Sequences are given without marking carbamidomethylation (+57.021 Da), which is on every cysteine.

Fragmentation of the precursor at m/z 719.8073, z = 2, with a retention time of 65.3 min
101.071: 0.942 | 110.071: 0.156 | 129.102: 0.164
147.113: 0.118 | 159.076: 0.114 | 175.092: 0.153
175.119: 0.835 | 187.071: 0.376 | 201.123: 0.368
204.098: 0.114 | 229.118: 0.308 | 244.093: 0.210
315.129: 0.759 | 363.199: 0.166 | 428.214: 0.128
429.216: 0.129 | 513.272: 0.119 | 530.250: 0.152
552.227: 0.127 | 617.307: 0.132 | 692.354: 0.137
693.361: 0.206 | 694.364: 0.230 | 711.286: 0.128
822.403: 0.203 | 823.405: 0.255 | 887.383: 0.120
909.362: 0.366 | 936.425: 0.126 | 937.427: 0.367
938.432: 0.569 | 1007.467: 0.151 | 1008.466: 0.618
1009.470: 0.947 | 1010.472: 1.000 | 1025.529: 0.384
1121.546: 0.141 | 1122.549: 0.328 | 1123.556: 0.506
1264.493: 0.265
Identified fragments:
175.119 y1 +R
552.227 y4 +MMD
909.362 y7 +PME
530.250 b5
887.383 b8 +PME
1264.493 b11 +MMD
175.092 a2
711.286 parent-NH3++
Call: AMGNRPMEMMDR (prob. 90%)
Mods: none | Chemical formula: C55H95N19O18S4 | Precursor mass error: +1.1 ppm | Bond coverage: 3 of 11

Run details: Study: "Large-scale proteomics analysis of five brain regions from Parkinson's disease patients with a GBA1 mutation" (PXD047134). Sample origin: Homo sapiens. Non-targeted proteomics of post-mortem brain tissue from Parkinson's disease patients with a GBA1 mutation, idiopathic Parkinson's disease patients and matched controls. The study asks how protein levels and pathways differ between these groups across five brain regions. Sample conditions: material: brain tissue; clinical group: idiopathic Parkinson's disease. The protein sample was treated with trypsin for digestion. These are HCD spectra acquired on Q Exactive HF.